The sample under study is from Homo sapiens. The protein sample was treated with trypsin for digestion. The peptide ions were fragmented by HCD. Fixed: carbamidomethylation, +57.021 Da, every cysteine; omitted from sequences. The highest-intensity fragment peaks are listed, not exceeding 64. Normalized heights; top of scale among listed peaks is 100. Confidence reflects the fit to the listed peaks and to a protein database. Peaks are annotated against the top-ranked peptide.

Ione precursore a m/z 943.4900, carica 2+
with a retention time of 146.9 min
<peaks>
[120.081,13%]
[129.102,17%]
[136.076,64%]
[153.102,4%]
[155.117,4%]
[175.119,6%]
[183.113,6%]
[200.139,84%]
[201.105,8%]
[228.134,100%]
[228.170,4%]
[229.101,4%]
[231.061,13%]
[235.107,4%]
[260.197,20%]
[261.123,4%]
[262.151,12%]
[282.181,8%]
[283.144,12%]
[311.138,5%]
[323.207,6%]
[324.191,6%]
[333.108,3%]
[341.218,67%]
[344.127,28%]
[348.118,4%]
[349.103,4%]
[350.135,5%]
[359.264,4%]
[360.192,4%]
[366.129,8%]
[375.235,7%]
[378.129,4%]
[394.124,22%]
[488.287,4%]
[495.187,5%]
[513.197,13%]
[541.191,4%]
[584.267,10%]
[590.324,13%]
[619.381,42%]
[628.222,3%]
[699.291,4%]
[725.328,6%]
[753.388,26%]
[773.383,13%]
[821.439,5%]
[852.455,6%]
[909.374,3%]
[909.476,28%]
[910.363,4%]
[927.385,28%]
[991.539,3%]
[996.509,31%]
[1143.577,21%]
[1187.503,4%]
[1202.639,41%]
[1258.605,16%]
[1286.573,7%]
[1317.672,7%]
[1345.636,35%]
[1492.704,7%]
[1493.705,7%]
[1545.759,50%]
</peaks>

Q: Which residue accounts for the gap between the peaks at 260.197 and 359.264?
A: The distance between the peaks is 99.067, which fits the residue mass of valine (V), 99.068.

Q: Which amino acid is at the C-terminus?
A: It is leucine or isoleucine (L/I).

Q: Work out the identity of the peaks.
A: 260.197 y2; 359.264 y3; 619.381 y5; 821.439 y7; 991.539 y9; 1202.639 y11; 1317.672 y12; 1545.759 y14; 773.383 y14++; 228.134 b2; 341.218 b3; 323.207 b3-H2O; 324.191 b3-NH3; 200.139 a2; 201.105 PM-CO internal; 228.170 VK internal; 229.101 PM internal; 261.123 PY internal; 344.127 PMD internal; 360.192 PYV internal; 488.287 PYVK internal; 584.267 PNGLSD internal; 136.076 imm(Y)

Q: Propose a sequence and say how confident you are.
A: NLIPMDPNGLSDPYVKL
Assignment confidence: 99%
Other candidates: nothing close